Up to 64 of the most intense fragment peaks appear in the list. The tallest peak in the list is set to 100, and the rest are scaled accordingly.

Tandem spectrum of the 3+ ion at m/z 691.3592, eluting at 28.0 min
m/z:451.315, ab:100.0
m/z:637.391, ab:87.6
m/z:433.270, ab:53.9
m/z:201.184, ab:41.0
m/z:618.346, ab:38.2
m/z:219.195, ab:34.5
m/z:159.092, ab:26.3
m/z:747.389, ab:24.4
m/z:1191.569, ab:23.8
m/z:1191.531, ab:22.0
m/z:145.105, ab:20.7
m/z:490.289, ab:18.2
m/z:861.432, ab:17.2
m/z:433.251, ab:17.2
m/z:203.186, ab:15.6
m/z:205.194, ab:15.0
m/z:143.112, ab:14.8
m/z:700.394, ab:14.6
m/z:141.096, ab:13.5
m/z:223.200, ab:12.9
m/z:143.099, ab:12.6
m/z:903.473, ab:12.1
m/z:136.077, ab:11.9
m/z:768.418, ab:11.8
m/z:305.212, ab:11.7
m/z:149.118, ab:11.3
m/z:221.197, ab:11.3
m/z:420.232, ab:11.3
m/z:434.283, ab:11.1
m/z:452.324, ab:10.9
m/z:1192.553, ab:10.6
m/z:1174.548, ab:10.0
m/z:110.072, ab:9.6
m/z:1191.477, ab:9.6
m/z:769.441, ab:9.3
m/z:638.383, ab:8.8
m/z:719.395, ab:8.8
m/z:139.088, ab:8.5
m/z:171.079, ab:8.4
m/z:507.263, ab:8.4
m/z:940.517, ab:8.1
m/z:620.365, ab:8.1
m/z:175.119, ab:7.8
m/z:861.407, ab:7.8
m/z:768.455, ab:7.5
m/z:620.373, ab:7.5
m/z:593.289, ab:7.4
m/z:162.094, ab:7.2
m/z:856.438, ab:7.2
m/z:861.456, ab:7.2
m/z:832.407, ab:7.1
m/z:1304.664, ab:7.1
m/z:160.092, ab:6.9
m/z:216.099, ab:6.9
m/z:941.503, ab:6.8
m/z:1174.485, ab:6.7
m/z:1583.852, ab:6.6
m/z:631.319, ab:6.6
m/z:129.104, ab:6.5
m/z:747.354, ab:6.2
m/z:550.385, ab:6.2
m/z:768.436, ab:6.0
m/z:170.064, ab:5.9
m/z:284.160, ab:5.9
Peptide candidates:
1. (itraq8)-QGQENNTDLMWK(itraq8): confident
Modifications: an iTRAQ 8-plex tag on the N-terminus and an iTRAQ 8-plex tag on K12; Chemical formula: C75[13C]14H142N24[15N]2O28S; Precursor mass error: -2.9 ppm; Share of listed intensity explained: 44%; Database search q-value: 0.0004; From protein: ABC-type antigen peptide transporter (TAP2, A0ABI8AHP7); Protein positions: 270-281; Organism: Felis catus
What each peak is: 159.092 = immonium W | 305.212 = tag ion | 433.270 = b1 | 434.283 = y1-NH3 | 451.315 = y1 | 490.289 = b2 | 618.346 = b3 | 620.373 = y2-NH3 | 637.391 = y2 | 719.395 = a4 | 747.389 = b4 | 768.436 = y3 | 861.432 = b5 | 1191.531 = b8

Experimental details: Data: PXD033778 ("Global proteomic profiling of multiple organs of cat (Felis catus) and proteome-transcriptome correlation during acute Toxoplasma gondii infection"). This sample is of Felis catus origin. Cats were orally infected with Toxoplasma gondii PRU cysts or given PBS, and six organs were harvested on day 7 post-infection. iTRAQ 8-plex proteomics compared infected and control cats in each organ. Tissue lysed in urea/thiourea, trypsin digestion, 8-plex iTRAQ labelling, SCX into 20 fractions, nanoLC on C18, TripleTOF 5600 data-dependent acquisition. Conditions of this sample: time: 7 days post-infection. Digestion protease: trypsin. Mass spectrometer: TripleTOF 5600.